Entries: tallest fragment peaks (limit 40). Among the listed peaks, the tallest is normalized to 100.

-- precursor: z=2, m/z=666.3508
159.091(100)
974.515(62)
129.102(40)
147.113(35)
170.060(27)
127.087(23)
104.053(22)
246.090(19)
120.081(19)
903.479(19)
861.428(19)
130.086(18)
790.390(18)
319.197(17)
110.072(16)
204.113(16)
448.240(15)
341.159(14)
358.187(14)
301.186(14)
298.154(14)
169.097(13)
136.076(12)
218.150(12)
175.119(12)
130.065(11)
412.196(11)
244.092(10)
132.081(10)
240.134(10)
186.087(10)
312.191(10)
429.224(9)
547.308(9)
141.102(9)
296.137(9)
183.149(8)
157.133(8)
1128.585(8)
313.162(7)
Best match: WK[Carbamyl]ALNEVETAK (prob. 60%) or [Carbamyl]-WKALNEVETAK (prob. 25%)
Measured neutral mass: 1330.687 Da
Labelled peaks under the best match:
- 147.113: y1
- 218.150: y2
- 319.197: y3
- 448.240: y4
- 547.308: y5
- 790.390: y7
- 903.479: y8
- 974.515: y9
- 358.187: b2
- 429.224: b3
- 129.102: y1-H2O
- 130.086: y1-NH3
- 301.186: y3-H2O
- 1128.585: y10-NH3
- 341.159: b2-NH3
- 412.196: b3-NH3
- 244.092: int NE
- 159.091: imm. W

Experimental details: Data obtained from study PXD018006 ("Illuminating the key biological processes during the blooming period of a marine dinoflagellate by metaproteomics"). The sample comes from Prorocentrum donghaiense. Conditions of this sample: material: cells (field phytoplankton); setting: coastal sea, dinoflagellate bloom area; extract: tryptic peptides, high-pH reversed-phase fraction. Proteolysis: trypsin. Instrument: Q Exactive HF, HCD.